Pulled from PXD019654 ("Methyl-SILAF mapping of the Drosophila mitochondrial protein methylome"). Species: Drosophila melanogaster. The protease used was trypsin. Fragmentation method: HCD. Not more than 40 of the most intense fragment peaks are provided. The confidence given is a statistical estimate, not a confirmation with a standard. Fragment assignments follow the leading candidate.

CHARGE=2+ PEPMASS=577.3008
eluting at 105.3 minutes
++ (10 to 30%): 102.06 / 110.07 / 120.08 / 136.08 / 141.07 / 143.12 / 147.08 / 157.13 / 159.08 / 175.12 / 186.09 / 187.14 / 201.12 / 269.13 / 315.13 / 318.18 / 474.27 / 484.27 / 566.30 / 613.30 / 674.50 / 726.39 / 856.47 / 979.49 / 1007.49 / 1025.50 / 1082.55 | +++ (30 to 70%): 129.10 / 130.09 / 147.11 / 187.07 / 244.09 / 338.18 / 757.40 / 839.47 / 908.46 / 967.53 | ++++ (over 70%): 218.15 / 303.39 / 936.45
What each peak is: 129.10 is y1-H2O | 130.09 is y1-NH3 | 147.11 is y1 | 159.08 is a2 | 187.07 is b2 | 201.12 is y2-NH3 | 218.15 is y2 | 244.09 is b3 | 315.13 is b4 | 484.27 is y9²⁺ | 613.30 is y5 | 726.39 is y6 | 839.47 is y7 | 908.46 is a9 | 936.45 is b9 | 967.53 is y9 | 979.49 is a10 | 1007.49 is b10 | 1082.55 is y10
Likeliest peptide: ADGALLLMEAK, carrying a sodium ion in place of a proton (+21.982 Da) at an undetermined site [90%]
Source protein: ATP synthase subunit b, mitochondrial (ATPsynB, Q94516); Protein positions: 150-160; Taxon: Drosophila melanogaster